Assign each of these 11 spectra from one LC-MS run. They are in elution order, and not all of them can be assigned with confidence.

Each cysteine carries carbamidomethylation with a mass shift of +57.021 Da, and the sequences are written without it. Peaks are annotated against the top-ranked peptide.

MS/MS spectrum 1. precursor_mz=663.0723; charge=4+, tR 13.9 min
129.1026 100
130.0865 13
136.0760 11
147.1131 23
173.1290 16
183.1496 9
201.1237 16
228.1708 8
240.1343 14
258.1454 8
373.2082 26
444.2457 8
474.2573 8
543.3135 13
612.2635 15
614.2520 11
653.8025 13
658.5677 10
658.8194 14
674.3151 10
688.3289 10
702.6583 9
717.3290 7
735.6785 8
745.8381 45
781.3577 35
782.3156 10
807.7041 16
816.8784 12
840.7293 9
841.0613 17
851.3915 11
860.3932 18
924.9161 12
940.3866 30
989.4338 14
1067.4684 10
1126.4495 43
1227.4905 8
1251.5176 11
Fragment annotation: no ion series assigned
Shortlist: unknown
Measured neutral mass: 2648.260 Da

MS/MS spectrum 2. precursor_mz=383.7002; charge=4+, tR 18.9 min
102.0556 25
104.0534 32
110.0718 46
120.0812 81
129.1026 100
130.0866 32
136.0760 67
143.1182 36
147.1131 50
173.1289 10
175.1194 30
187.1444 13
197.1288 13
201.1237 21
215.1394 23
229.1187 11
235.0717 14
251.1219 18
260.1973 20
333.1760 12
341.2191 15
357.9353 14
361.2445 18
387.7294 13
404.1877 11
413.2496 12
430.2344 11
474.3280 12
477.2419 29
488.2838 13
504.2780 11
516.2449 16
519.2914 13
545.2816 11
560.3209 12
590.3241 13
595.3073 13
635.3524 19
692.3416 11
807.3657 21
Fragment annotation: y1 = 147.1131, y2 = 260.1973, y3 = 361.2445, y4 = 474.3280, y6²⁺ = 387.7294, y9²⁺ = 545.2816, y11³⁺ = 430.2344, y1-H2O = 129.1026, y1-NH3 = 130.0866, immonium E = 102.0556, immonium H = 110.0718, immonium Y = 136.0760
Shortlist:
* NEAKGEEYHITLK (confidence 99%)
Intensity explained: 43%
Protein match: Adipose-secreted signaling protein (LOC116304549, A0A6P8IVK1)
Measured neutral mass: 1530.772 Da

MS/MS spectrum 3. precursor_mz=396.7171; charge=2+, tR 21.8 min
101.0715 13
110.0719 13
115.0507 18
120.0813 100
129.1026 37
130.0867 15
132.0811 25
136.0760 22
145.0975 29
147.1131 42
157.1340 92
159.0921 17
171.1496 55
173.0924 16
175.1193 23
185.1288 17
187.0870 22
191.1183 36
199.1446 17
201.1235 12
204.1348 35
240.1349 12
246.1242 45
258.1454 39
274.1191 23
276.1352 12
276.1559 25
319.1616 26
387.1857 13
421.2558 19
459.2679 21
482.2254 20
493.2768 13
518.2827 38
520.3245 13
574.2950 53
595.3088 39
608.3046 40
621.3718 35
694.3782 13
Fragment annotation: y1 = 147.1131, y4 = 493.2768, y5 = 608.3046, b2 = 185.1288, y1-H2O = 129.1026, y1-NH3 = 130.0867, y2-NH3 = 258.1454, a2 = 157.1340, immonium Q = 101.0715, immonium F = 120.0813
Shortlist:
* ALDAFQK (confidence 45%)
* something else (confidence 55%)
Measured neutral mass: 791.420 Da

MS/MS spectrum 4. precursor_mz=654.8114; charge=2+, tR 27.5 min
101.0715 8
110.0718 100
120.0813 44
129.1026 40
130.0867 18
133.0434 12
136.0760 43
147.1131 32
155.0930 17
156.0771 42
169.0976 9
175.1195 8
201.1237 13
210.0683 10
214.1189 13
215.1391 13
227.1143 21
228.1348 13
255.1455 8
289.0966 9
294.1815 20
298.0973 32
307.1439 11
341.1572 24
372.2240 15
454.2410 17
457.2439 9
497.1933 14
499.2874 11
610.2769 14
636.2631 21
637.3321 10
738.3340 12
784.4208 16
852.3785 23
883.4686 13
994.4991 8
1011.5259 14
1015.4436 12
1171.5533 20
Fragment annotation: no ion series assigned
Shortlist: not identified
Measured neutral mass: 1307.608 Da

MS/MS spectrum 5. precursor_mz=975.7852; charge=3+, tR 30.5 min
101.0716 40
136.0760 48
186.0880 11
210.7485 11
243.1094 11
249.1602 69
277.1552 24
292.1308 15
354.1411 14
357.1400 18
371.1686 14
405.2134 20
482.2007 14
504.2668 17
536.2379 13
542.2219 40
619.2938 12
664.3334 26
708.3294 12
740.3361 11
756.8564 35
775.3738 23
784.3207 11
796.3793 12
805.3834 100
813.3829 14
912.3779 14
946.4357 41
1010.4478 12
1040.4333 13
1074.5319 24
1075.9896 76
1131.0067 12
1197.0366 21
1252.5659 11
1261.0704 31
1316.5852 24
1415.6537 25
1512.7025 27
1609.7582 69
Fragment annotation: no ion series assigned
Shortlist: none found
Measured neutral mass: 2924.334 Da

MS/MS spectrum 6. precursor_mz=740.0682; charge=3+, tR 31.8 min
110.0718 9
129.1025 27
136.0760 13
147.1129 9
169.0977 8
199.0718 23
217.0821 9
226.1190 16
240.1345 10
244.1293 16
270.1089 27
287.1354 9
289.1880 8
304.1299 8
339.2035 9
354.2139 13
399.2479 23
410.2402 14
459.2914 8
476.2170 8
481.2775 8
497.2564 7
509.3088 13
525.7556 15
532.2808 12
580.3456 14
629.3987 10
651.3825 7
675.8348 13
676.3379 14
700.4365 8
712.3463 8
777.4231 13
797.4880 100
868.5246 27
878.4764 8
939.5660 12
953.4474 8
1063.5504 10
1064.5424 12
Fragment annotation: no ion series assigned
Shortlist: unassigned
Measured neutral mass: 2217.183 Da

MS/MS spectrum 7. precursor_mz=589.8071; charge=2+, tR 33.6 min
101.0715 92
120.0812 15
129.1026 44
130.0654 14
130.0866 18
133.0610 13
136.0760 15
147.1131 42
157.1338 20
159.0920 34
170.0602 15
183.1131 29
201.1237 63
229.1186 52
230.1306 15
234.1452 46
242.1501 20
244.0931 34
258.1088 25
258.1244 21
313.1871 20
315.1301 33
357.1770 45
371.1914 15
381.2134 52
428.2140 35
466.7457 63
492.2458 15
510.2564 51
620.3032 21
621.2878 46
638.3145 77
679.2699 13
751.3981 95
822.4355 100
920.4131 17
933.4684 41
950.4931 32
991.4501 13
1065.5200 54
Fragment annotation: no ion series assigned
Shortlist: no reliable match
Measured neutral mass: 1177.600 Da

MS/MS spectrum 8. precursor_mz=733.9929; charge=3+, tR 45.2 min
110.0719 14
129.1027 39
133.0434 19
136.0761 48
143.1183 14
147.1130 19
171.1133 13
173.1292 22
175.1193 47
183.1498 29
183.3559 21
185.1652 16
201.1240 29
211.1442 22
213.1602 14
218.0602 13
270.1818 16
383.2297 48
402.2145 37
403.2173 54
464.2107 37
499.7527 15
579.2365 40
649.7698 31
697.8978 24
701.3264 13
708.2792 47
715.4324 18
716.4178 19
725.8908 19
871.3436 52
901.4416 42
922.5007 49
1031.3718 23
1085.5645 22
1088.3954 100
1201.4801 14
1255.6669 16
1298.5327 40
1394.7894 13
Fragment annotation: no ion series assigned
Shortlist: no reliable match
Measured neutral mass: 2198.957 Da

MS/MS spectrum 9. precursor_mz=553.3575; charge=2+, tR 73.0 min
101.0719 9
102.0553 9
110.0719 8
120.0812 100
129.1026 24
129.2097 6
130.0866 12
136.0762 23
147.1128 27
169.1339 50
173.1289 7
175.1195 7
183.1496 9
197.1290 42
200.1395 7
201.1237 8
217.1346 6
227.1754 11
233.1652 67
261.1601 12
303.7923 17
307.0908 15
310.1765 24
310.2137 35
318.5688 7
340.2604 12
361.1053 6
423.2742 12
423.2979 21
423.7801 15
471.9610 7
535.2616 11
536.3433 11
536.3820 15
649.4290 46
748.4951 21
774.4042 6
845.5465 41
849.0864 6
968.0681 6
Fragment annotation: y1 = 147.1128, y2 = 310.1765, y4 = 536.3433, y5 = 649.4290, y6 = 748.4951, y7 = 845.5465, y7²⁺ = 423.2742, b2 = 261.1601, y1-H2O = 129.1026, y1-NH3 = 130.0866, a2 = 233.1652, internal-PV-CO = 169.1339, internal-PV = 197.1290, internal-IL = 227.1754, internal-PVI = 310.2137, internal-ILL = 340.2604, internal-PVIL = 423.2979, internal-PVILL = 536.3820, immonium F = 120.0812, immonium Y = 136.0762
Shortlist:
* IFPVILLYK (confidence 95%)
Intensity explained: 78%
Protein match: Beta-lactamase-like 1 (LOC116296668, A0A6P8HVZ4)
Measured neutral mass: 1104.700 Da

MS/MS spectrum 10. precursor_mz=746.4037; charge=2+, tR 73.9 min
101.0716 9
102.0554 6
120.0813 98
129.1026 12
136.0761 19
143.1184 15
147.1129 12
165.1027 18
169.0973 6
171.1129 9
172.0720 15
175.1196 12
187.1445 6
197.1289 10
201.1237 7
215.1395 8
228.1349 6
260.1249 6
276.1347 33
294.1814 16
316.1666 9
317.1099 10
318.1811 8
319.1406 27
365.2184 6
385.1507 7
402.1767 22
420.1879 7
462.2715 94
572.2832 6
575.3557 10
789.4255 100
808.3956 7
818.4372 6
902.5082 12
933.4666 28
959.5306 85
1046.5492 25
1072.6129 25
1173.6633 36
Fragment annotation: y1 = 147.1129, y2 = 294.1814, y3 = 365.2184, y4 = 462.2715, y5 = 575.3557, y7 = 818.4372, y8 = 933.4666, y9 = 1046.5492, b2 = 171.1129, b3 = 318.1811, y1-H2O = 129.1026, a2 = 143.1184, internal-PAF = 316.1666, immonium Q = 101.0716, immonium F = 120.0813
Shortlist:
* GLFQLDQDIPAFK (confidence 90%)
Intensity explained: 42%
Protein match: Exportin-1 (LOC116299231, A0A6P8I9B7)
Measured neutral mass: 1490.793 Da

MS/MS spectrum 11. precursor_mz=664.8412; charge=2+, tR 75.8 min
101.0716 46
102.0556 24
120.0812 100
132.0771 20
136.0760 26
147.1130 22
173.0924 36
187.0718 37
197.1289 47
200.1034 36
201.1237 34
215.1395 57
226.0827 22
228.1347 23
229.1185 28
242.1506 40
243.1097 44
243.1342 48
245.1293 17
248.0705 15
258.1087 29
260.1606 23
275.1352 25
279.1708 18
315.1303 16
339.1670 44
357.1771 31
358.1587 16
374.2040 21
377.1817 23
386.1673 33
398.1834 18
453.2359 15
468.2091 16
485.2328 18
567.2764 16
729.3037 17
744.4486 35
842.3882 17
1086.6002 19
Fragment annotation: no ion series assigned
Shortlist: unidentified
Measured neutral mass: 1327.668 Da

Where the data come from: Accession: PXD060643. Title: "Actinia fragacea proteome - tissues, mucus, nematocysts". Sample source (organism): Actinia fragacea. Sample conditions: extract: SDT buffer protein extract, trypsin digest. Cleavage enzyme: trypsin. The peptide ions were fragmented by HCD; the mass spectrometer was Q Exactive HF.